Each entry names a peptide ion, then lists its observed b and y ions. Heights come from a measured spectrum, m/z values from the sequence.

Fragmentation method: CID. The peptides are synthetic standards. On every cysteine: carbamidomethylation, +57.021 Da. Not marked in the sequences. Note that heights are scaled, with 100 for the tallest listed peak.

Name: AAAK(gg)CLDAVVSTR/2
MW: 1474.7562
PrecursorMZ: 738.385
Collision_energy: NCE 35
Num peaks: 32
214.1186 1 b3+
276.1666 10 y2+
363.1987 65 y3+
374.2034 3 y7++
422.7027 2 b7++
430.7455 2 y8++
456.2565 29 b4+
458.2213 3 b8++
462.2671 71 y4+
507.7555 1 b9++
510.7608 4 y9++
557.2897 2 b10++
561.3355 34 y5+
600.8057 3 b11++
616.2872 26 b5+
631.8297 64 y10++
632.3726 65 y6+
651.3295 2 b12++
667.3483 92 y11++
702.8668 15 y12++
729.3712 89 b6+
747.3995 36 y7+
844.3982 22 b7+
860.4836 38 y8+
915.4353 18 b8+
1014.5037 47 b9+
1020.5143 100 y9+
1113.5721 62 b10+
1200.6041 6 b11+
1262.6521 3 y10+
1301.6519 4 b12+
1333.6892 2 y11+

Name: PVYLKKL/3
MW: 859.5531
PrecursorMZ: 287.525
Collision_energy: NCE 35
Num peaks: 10
132.1019 2 y1+
197.1284 17 b2+
260.1969 7 y2+
332.7232 31 y5++
360.1918 17 b3+
365.2365 31 b6++
382.2574 100 y6++
388.2918 12 y3+
473.2758 5 b4+
501.3759 7 y4+

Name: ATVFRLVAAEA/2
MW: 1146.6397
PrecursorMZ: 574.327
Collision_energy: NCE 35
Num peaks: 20
173.0921 2 b2+
219.0975 10 y2+
272.1605 12 b3+
290.1347 11 y3+
344.7107 1 b6++
361.1718 26 y4+
419.2289 1 b4+
429.7634 4 b8++
460.2402 5 y5+
465.2820 11 b9++
488.2847 7 y9++
529.8033 100 b10++
538.8086 5 y10++
688.4141 6 b6+
729.4254 3 y7+
787.4825 75 b7+
858.5196 40 b8+
876.4938 5 y8+
929.5567 44 b9+
975.5622 4 y9+

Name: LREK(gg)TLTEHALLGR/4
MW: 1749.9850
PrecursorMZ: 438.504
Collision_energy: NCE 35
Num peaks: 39
175.1190 1 y1+
229.6579 1 y4++
232.1404 7 y2+
265.1765 5 y5++
270.1924 10 b2+
299.5031 1 y8+++
321.1901 39 b4++
333.7059 29 y6++
337.1978 5 y9+++
345.2245 27 y3+
362.5365 17 b8+++
370.8804 3 y10+++
371.7140 22 b5++
398.2272 9 y7++
399.2350 9 b3+
408.2228 15 b9+++
428.2560 30 b6++
431.9019 4 b10+++
448.7511 73 y8++
451.5930 6 y11+++
458.3085 24 y4+
469.5965 7 b11+++
478.7798 2 b7++
494.6072 13 y12+++
505.2931 60 y9++
507.2912 2 b12+++
526.2984 2 b13+++
529.3456 21 y5+
543.3011 2 b8++
546.6409 100 y13+++
555.8170 65 y10++
611.8306 12 b9++
641.3729 5 b4+
647.3491 6 b10++
666.4045 5 y6+
676.8859 1 y11++
703.8912 2 b11++
742.4206 3 b5+
896.4948 1 y8+

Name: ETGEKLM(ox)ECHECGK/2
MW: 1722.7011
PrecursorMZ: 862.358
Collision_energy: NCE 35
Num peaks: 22
364.1649 53 y3+
417.1616 13 b4+
493.2075 20 y4+
630.2664 40 y5+
654.2807 40 y10++
658.3406 27 b6+
680.7791 7 b11++
718.8020 7 y11++
747.3127 27 y12++
760.7944 20 b12++
789.3051 67 b13++
790.2971 87 y6+
797.8365 100 y13++
805.3760 20 b7+
919.3397 40 y7+
934.4186 20 b8+
1066.3751 73 y8+
1094.4492 13 b9+
1179.4591 67 y9+
1231.5082 13 b10+
1307.5541 13 y10+
1360.5508 33 b11+

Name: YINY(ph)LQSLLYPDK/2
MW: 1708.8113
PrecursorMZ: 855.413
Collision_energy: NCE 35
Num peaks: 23
262.1397 4 y2+
277.1547 3 b2+
359.1925 100 y3+
391.1976 4 b3+
522.2559 97 y4+
634.2272 27 b4+
635.3399 54 y5+
717.3392 23 y11++
747.3113 25 b5+
748.4240 22 y6+
773.8813 9 y12++
835.4560 59 y7+
875.3699 19 b6+
962.4019 9 b7+
963.5146 46 y8+
1075.4860 32 b8+
1076.5986 51 y9+
1188.5701 75 b9+
1319.6283 15 y10+
1351.6334 100 b10+
1433.6713 39 y11+
1448.6862 1 b11+
1563.7131 3 b12+

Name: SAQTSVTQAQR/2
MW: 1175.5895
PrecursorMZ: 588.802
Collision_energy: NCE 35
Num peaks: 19
175.1190 9 y1+
287.1350 6 b3+
303.1775 20 y2+
374.2146 38 y3+
388.1827 16 b4+
475.2147 16 b5+
502.2732 29 y4+
509.7674 48 y9++
545.2860 3 y10++
574.2831 26 b6+
603.3209 100 y5+
675.3308 9 b7+
702.3893 43 y6+
789.4213 36 y7+
803.3893 15 b8+
874.4265 16 b9+
890.4690 35 y8+
1002.4850 17 b10+
1018.5276 2 y9+